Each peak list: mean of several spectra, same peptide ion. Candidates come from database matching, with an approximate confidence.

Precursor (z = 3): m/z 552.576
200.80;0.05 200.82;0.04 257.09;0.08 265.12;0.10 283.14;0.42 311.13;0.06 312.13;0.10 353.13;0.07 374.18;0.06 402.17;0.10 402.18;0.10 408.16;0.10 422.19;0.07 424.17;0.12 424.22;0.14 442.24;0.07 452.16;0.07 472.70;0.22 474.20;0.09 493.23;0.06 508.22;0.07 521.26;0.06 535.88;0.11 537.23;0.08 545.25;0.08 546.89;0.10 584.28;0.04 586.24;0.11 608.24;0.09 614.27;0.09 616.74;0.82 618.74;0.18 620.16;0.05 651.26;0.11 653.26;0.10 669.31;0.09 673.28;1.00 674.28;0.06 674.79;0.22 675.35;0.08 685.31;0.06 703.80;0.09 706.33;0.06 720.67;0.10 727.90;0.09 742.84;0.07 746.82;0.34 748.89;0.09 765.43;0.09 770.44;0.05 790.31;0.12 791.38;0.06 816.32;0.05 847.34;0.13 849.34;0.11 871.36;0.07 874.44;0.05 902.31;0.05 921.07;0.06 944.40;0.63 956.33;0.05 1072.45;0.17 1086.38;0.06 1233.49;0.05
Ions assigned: 493.23 (y5) | 653.26 (y6) | 790.31 (y7) | 847.34 (y8) | 424.17 (y8++) | 944.40 (y9) | 472.70 (y9++) | 508.22 (y10++) | 1072.45 (y11) | 616.74 (y12++) | 673.28 (y13++) | 746.82 (y14++) | 311.13 (b2) | 424.22 (b3) | 608.24 (y12-NH3++) | 283.14 (a2) | 546.89 (parent-NH3+++) | 402.17 (int. IC(+57.02)GA) | 452.16 (int. PGHC(+57.02))
Plausible peptides: {"YFIC(+57.02)GAPGHC(+57.02)ASGMK": 0.99}
Modified residues: carbamidomethylation on C4 and carbamidomethylation on C10; Formula: C71H106N20O20S3; Bond coverage: 10 of 14; Residues whose order the peaks leave open: A11-K15

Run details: The sample is from Zea mays. For these spectra the fragmentation method was CID.